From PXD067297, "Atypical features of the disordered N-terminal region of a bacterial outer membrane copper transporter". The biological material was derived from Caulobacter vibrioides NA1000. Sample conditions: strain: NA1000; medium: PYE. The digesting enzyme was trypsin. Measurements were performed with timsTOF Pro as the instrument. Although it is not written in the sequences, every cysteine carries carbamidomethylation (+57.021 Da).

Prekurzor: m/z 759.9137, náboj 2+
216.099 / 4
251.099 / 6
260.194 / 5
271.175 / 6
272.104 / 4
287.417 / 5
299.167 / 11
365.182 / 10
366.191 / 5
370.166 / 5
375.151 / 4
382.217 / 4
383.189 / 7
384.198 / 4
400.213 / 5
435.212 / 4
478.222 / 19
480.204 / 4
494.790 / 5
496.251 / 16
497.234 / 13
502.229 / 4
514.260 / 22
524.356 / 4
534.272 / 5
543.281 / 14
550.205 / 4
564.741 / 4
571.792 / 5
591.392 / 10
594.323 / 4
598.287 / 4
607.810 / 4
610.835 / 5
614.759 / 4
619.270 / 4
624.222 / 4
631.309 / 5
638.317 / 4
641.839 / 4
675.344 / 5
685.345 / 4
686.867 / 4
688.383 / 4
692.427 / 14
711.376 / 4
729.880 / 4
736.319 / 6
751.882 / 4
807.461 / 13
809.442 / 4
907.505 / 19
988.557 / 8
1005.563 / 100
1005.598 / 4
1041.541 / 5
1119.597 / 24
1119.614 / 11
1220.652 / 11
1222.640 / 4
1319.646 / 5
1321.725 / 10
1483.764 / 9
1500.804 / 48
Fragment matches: {"260.194": "y2 +IK", "591.392": "y5 +LFA", "692.427": "y6 +T", "807.461": "y7 +N(deam)", "1005.563": "y9 +PT", "1119.597": "y10 +N", "1220.652": "y11 +T", "610.835": "y11(2+)", "299.167": "b3 +QAV", "400.213": "b4 +T", "514.260": "b5 +N", "1041.541": "b10", "686.867": "y13-H2O(2+)", "383.189": "b4-NH3", "496.251": "b5-H2O", "497.234": "b5-NH3", "271.175": "a3", "216.099": "int. TN"}
Candidate peptides: {"QAVTNPTN(deam)TLFAIK": 0.99}
Calculated monoisotopic mass: 1517.8090 Da
Precursor mass error: +2.6 ppm
Matched intensity: 48%
Bond coverage: 8 of 13
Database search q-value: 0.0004
Protein: Chaperone protein DnaK (dnaK, P20442)
Species: Caulobacter vibrioides
Neutral mass: 1517.813 Da
Order not shown by the fragments: Q1-V3, P6-T7, F11-A12, I13-K14